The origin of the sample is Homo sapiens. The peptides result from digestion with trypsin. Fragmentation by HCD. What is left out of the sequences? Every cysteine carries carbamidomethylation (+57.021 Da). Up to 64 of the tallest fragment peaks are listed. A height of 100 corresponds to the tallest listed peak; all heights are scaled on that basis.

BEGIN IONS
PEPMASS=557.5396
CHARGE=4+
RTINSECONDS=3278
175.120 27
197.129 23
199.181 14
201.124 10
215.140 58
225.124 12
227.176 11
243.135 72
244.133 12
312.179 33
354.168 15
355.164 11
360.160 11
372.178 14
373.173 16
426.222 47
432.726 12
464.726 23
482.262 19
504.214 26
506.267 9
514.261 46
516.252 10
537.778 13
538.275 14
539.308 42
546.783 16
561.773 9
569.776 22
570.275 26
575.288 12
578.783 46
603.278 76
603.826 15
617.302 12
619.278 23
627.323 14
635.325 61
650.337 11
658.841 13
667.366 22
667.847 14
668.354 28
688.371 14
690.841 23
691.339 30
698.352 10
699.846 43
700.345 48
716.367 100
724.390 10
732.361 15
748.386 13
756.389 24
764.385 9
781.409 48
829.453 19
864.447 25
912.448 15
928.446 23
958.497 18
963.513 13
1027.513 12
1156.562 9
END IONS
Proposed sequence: DKEMVLLEIEVM(ox)NQLNHR, 99%
Modifications: oxidation on M12
Molecular formula: C94H159N27O31S2
Precursor mass error: +7.0 ppm
Bond coverage: 16 of 17
From protein: Myosin light chain kinase 2, skeletal/cardiac muscle (MYLK2, Q9H1R3)
Organism: Homo sapiens
Observed mass: 2226.129 Da
Annotation: b6 = 716.367; b5 = 603.278; internal LE = 243.135; y10++ = 635.325; internal LE-CO = 215.140; y11++ 13C = 700.345; y6 = 781.409; y3 = 426.222; y9++ = 578.783; y8++ = 514.261; y11++ = 699.846; y4 = 539.308; y2 = 312.179; y11-NH3++ = 691.339; y1 = 175.120; b4 = 504.214; y9-NH3++ = 570.275; y7-CH4SO = 864.447; y12++ = 756.389; y11-H2O++ = 690.841; y7++ = 464.726; y7 = 928.446; y5 = 667.366; y9-H2O++ = 569.776; y8-CH4SO++ = 482.262; b7 = 829.453; b8 = 958.497; y9-CH4SO++ = 546.783; b3 = 373.173; internal EIE-H2O = 354.168; internal EIE = 372.178; internal LL-CO = 199.181; y11-CH4SO++ = 667.847; a6 = 688.371; y8-CH4SO = 963.513; internal LE-H2O = 225.124; y7-CH4SO++ = 432.726; b2 = 244.133; y8 = 1027.513; a5 = 575.288; internal EMV = 360.160; internal LL = 227.176; b3-H2O = 355.164; y12-CH4SO++ = 724.390; b6-H2O = 698.352; y6-NH3 = 764.385; y9 = 1156.562